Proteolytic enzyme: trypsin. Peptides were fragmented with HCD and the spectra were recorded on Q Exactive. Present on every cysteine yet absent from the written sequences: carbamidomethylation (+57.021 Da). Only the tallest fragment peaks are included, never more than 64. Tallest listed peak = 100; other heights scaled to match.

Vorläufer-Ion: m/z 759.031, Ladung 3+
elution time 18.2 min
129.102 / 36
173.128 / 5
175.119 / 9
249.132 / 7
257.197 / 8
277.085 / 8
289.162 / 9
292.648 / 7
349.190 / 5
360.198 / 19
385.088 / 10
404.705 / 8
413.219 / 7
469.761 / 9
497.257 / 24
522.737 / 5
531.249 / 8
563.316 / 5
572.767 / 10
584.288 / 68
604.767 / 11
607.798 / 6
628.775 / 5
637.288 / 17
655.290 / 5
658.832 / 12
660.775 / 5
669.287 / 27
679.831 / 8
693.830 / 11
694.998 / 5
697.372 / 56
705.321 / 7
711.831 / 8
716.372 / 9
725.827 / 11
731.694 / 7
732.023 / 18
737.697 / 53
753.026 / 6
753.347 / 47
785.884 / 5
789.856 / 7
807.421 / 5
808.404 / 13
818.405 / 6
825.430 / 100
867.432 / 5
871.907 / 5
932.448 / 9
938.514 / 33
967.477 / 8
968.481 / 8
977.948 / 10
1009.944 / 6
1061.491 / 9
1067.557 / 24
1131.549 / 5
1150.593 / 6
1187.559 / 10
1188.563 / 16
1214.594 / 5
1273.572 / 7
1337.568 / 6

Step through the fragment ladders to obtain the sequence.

The precursor, m/z 759.031 with charge state 3+, has neutral mass 2274.071 Da.

y series | from C-terminus | start H2O + H+ (19.018):
y1 175.119: +156.101 = R
y2 289.162: +114.043 = N
y3 360.198: +71.036 = A
y4 497.257: +137.059 = H
y5 584.288: +87.031 = S
y6 697.372: +113.084 = L/I
y7 825.430: +128.058 = Q
y8 938.514: +113.084 = L/I
y9 1067.557: +129.043 = E
y10 1214.594: +147.037 = M(+15.99)
Intact peptide (MH+) less the final y ion: 1060.48 = residues not identified by this step

b-ion ladder, read starting at the N-terminus, from a single proton (1.007):
b2 257.197: +256.190 = maybe K + K
b(n) 705.321: +448.124 = residues not identified by this step
b(n) 818.405: +113.084 = L/I
b(n) 932.448: +114.043 = N
b(n) 1061.491: +129.043 = E
b(n) 1337.568: +276.077 = a gap that may be E + M(+15.99) (this step gives no order)

From these steps alone: [gap 256.190][gap 448.124]LNEM[Oxidation]ELQLSHANR. Any L could be I.

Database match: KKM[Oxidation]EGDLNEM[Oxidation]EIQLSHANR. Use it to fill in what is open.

KK accounts for the 256.190 gap (calc. 256.190).
M[Oxidation]EGD accounts for the 448.124 gap (calc. 448.126).
Peptide mass: 2274.073 Da (calculated).

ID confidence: firm
Fragment assignments: b2++ at 129.102; y1 at 175.119; y4++ at 249.132; b2 at 257.197; internal M[Oxidation]E at 277.085; y2 at 289.162; y5++ at 292.648; y6++ at 349.190; y3 at 360.198; y7-NH3++ at 404.705; y7++ at 413.219; y8++ at 469.761; y4 at 497.257; b9-NH3++ at 522.737; b9++ at 531.249; y5 at 584.288; b10++ at 604.767; y10++ at 607.798; b11-NH3++ at 660.775; b11++ at 669.287; y6 at 697.372; b6 at 705.321; b12++ at 725.827; p-CH4SO+++ at 737.697; p-H2O+++ at 753.026; p-NH3+++ at 753.347; y13++ at 785.884; b13++ at 789.856; y7-H2O at 807.421; y7-NH3 at 808.404; b7 at 818.405; y7 at 825.430; y15++ at 871.907; b8 at 932.448; y8 at 938.514; y17-CH4SO++ at 977.948; y17++ at 1009.944; b9 at 1061.491; y9 at 1067.557; y10-CH4SO at 1150.593; y10 at 1214.594; b11-CH4SO at 1273.572; b11 at 1337.568